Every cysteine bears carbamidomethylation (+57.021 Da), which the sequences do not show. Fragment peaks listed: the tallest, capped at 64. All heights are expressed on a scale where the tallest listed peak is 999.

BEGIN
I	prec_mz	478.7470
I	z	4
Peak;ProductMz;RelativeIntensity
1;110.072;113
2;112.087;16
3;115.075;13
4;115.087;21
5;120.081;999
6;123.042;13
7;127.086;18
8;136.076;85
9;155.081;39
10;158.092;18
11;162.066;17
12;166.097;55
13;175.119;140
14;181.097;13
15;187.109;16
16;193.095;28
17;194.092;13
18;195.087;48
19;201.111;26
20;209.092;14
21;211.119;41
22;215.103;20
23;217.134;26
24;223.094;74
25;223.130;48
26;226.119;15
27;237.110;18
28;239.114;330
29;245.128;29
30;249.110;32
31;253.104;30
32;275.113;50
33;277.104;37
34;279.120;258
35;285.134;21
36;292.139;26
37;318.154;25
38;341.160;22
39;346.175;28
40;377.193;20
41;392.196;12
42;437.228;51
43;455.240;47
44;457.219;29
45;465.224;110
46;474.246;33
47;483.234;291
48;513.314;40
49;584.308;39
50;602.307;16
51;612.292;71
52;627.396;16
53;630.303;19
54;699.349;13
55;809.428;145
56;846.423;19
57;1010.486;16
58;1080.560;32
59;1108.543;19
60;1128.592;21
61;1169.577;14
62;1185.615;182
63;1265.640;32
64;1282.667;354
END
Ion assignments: 175.119 y1 +R, 809.428 y6, 1128.592 y8 +YR, 1185.615 y9 +G, 1282.667 y10 +P, 239.114 b2 +HT, 483.234 b4 +PF, 630.303 b5 +F, 158.092 y1-NH3, 1265.640 y10-NH3, 318.154 b3-H2O, 465.224 b4-H2O, 612.292 b5-H2O, 211.119 a2, 455.240 a4, 602.307 a5, 474.246 prec-H2O++++, 127.086 internal PG-CO, 155.081 internal PG, 217.134 internal PF-CO, 226.119 internal PQ, 245.128 internal PF, 346.175 internal TPF, 377.193 internal GYR, 392.196 internal PFF, 110.072 immonium H, 112.087 immonium R-NH3, 120.081 immonium F, 136.076 immonium Y
Rank 1: HTPFFPGYRPQFYVR
How sure: confident
Other possibilities: none
PTMs: none | Chemical formula: C94H126N24O20 | Theoretical neutral mass: 1910.9580 Da | Precursor error: +0.5 ppm | Explained intensity: 73% | Protein match: Elongation factor Tu (tuf, P33171) | Protein positions: 330-344 | Protein's organism: Synechococcus elongatus | Neutral mass: 1910.959 Da | Residues the ladder does not order: H1-T2, P3-F4, Y8-R9, P10-V14

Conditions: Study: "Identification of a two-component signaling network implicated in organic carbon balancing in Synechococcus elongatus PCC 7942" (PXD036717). The sample analysed here came from Synechococcus elongatus PCC 7942 = FACHB-805. The sample: strain: PCC 7942; material: cells; genotype: sucrose export strain (CscB-SPS); extract: streptavidin-enriched biotinylated proteins; comparison: CikB-APEX2 bait versus parent strain without fusion. The proteins had been digested by trypsin. The instrument was Q Exactive. Fragment m/z values are singly charged equivalents where a charge could be assigned, and as recorded otherwise.